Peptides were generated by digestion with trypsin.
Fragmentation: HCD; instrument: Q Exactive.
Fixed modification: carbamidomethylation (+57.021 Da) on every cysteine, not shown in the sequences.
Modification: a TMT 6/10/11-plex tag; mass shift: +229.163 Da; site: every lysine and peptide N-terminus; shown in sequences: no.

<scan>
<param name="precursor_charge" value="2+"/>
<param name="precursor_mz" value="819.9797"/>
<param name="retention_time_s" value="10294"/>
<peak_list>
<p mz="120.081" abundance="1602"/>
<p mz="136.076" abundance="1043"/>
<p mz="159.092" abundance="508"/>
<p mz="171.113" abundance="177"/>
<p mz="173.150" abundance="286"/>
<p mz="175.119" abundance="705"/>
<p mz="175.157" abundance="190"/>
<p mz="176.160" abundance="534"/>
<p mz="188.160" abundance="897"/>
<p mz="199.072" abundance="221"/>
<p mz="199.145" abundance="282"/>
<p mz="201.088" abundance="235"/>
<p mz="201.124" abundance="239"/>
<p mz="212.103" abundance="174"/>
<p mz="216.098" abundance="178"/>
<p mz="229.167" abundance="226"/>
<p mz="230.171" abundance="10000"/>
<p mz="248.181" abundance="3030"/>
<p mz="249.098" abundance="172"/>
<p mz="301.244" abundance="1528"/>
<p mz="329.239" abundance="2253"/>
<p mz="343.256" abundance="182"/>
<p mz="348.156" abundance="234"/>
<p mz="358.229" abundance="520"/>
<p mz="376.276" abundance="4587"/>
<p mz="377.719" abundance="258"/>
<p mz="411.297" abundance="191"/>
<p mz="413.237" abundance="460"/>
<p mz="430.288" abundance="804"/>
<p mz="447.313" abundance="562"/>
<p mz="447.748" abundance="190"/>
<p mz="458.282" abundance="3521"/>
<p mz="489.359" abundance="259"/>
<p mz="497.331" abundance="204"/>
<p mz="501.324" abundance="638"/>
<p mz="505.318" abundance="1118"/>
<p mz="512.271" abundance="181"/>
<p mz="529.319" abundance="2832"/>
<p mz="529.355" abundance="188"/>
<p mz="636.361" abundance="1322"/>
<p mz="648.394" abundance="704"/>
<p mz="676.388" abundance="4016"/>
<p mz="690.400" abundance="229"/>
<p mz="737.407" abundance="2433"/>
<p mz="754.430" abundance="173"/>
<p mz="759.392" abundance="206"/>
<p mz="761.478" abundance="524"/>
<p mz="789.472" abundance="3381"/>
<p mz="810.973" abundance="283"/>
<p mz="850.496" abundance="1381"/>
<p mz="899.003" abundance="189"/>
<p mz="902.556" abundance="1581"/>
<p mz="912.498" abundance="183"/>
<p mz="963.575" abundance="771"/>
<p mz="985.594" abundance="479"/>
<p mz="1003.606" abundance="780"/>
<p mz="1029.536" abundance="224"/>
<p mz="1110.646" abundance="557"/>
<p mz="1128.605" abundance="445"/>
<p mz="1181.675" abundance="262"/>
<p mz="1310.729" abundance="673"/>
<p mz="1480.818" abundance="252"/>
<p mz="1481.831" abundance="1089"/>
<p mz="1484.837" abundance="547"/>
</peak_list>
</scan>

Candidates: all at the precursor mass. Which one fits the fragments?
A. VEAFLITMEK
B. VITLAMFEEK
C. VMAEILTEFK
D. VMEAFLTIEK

VEAFLITMEK, candidate A. Matched b and y ion counts: 16 for A, 4 for B, 3 for C and 4 for D.

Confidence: near certain
Peak annotations: 120.081 immonium F, 201.088 int. EA, 230.171 whole tag, 301.244 a1, 329.239 b1, 348.156 int. EAF, 376.276 y1, 430.288 a2, 458.282 b2, 501.324 a3, 505.318 y2, 529.319 b3, 636.361 y3, 648.394 a4, 676.388 b4, 737.407 y4, 761.478 a5, 789.472 b5, 810.973 parent-H2O^2+, 850.496 y5, 902.556 b6, 963.575 y6, 985.594 b7-H2O, 1003.606 b7, 1110.646 y7, 1181.675 y8, 1310.729 y9